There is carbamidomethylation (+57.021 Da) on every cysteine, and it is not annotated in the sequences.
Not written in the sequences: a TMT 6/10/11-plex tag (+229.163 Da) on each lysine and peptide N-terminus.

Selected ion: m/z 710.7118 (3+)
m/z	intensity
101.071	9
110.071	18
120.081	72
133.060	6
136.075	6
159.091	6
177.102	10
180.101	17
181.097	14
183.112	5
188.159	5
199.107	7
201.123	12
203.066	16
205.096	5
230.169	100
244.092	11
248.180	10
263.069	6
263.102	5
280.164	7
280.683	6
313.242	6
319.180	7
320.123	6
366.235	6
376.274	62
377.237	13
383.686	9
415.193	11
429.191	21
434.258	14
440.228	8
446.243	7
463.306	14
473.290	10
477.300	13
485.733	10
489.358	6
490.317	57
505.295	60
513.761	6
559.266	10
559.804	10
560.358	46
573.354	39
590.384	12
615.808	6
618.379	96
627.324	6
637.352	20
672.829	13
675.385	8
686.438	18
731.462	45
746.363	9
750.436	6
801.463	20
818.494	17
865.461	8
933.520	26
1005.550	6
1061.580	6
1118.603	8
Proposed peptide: FGALLSDQGFDLM[+15.9949]NK
Reliability: very strong, 99%
Runners-up: n/a
Modifications: oxidation on M13
Molecular formula: C90[13C]8H154N20[15N]2O28S
Error: -4.6 ppm
Explained intensity: 72%
Backbone bonds with an ion: 14 of 14
Protein's organism: Mus musculus
Stretches of unproven order: none
Peak identities: 376.274 is y(1), 490.317 is y(2), 637.352 is y(3), 319.180 is y(3)^2, 750.436 is y(4), 865.461 is y(5), 377.237 is b(1), 434.258 is b(2), 505.295 is b(3), 618.379 is b(4), 731.462 is b(5), 818.494 is b(6), 933.520 is b(7), 1061.580 is b(8), 1118.603 is b(9), 473.290 is y(2)-NH3, 573.354 is y(3)-CH4SO, 686.438 is y(4)-CH4SO, 801.463 is y(5)-CH4SO, 1005.550 is y(7)-CH4SO, 477.300 is a(3), 590.384 is a(4), 177.102 is int. GF-CO, 183.112 is int. LS-H2O, 201.123 is int. LS, 203.066 is int. SD, 205.096 is int. GF, 244.092 is int. DQ, 263.102 is int. FD, 320.123 is int. GFD, 101.071 is Imm-Q, 120.081 is Imm-F, 230.169 is whole tag

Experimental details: The biological material was derived from Mus musculus. Experimental condition: material: CD4+ T cell blasts; extract: streptavidin affinity purification; mixed: p110δ-AviTag vs control pull-down, unstimulated vs TCR-stimulated. Proteolysis was carried out with trypsin. The fragmentation method was HCD, and the measurements were made on Q Exactive Plus.